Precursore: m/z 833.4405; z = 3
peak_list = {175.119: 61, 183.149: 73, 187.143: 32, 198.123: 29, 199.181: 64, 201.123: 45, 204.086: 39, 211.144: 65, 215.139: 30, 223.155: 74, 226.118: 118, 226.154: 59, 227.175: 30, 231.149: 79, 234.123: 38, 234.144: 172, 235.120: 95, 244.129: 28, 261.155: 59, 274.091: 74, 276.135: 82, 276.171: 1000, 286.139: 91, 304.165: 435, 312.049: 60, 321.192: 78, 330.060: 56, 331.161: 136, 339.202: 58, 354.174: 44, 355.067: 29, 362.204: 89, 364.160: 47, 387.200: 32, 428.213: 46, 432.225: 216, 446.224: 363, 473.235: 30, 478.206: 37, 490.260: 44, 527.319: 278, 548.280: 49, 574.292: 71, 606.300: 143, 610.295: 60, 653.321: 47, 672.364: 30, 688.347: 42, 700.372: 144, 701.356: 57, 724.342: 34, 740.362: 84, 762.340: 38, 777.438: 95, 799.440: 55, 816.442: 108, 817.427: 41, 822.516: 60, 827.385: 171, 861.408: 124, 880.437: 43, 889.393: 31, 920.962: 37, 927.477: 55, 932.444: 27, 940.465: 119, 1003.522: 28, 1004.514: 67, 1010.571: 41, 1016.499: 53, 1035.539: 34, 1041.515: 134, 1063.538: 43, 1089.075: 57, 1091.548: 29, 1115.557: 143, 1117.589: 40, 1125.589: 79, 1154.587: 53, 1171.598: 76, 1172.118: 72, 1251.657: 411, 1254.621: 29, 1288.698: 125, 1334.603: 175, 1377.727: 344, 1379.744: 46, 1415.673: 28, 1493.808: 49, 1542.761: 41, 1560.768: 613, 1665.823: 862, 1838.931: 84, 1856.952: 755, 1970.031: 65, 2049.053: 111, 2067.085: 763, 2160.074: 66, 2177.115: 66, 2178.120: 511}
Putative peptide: [+57.0215]-VFQPLPHENKPLTLSSYQTNK
Confidence in the match: 0.90
Close rivals: none in contention
Calculated mass: 2497.2965 Da; Matched intensity: 52%; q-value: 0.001; Residues the ladder does not order: H7-E8, N20-K21
Annotated peaks:
261.155 y2
362.204 y3
490.260 y4
653.321 y5
740.362 y6
827.385 y7
940.465 y8
1041.515 y9
1154.587 y10
1251.657 y11
1379.744 y12
1493.808 y13
880.437 y15++
1856.952 y16
1970.031 y17
2067.085 y18
1171.598 y20++
304.165 b2
432.225 b3
244.129 y2-NH3
473.235 y4-NH3
1838.931 y16-H2O
2049.053 y18-H2O
2177.115 y19-H2O
2178.120 y19-NH3
1089.075 y19-H2O++
276.171 a2
183.149 int PL-CO
187.143 int LT-CO
198.123 int QP-CO
201.123 int LS
211.144 int PL
215.139 int LT
226.118 int QP
226.154 int KP
235.120 int PH
276.135 int FQ
339.202 int QPL
364.160 int PHE
478.206 int PHEN
606.300 int PHENK

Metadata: Taxon: Mus musculus. Experimental condition: strain: NOD; material: pancreatic islets. The digest was prepared with trypsin. Source instrument: timsTOF. The peak lists were processed by MaxQuant, which moves fragments of known charge to their 1+ m/z.